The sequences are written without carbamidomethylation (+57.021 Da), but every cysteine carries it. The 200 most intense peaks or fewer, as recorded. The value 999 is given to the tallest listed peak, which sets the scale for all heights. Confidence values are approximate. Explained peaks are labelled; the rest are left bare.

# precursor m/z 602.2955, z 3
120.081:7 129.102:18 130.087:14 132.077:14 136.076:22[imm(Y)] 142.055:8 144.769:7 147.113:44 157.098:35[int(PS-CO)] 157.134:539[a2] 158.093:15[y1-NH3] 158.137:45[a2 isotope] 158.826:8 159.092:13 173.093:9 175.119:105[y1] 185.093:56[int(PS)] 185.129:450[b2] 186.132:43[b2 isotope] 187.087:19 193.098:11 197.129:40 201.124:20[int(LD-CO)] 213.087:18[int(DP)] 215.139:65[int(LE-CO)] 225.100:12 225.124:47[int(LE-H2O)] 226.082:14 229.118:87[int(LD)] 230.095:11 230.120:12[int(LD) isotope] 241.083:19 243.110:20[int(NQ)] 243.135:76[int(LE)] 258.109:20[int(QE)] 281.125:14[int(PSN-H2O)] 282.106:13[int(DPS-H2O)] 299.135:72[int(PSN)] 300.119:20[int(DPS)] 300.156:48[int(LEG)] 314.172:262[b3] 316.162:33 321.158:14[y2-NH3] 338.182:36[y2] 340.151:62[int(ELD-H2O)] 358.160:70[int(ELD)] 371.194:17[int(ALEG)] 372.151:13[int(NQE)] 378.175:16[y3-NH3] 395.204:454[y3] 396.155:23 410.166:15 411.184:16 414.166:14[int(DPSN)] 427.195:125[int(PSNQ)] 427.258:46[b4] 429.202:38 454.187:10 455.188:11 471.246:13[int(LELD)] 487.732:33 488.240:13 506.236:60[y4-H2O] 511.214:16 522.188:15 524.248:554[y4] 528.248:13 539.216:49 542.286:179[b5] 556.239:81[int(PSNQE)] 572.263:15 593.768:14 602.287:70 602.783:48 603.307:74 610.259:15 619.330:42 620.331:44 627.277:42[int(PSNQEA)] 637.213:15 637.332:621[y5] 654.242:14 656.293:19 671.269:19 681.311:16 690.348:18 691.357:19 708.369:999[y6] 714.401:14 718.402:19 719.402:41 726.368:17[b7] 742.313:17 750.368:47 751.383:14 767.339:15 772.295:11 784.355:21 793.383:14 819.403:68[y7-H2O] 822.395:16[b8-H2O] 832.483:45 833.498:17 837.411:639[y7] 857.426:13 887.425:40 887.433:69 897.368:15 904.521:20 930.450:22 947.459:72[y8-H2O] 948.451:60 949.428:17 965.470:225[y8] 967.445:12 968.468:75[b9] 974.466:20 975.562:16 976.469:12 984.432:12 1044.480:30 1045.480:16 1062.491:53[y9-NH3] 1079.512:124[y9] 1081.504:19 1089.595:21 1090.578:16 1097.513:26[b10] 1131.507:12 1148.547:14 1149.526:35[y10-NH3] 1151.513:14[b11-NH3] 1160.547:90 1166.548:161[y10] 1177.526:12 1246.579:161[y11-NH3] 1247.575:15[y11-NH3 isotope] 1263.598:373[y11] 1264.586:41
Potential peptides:
- ALELDPSNQEALEGYR [99%]
Mods: none
Chemical formula: C77H121N21O29
Precursor mass error: +0.4 ppm
Explained intensity: 80%
Cleavages seen: 14 of 15
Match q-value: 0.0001
Neutral mass: 1803.865 Da

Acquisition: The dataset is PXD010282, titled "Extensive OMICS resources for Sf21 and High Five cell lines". Species in the dataset: Spodoptera frugiperda and Trichoplusia ni. Enzymatic digestion was performed using trypsin. Where isotope peaks gave a fragment's charge, it was converted to its singly charged m/z.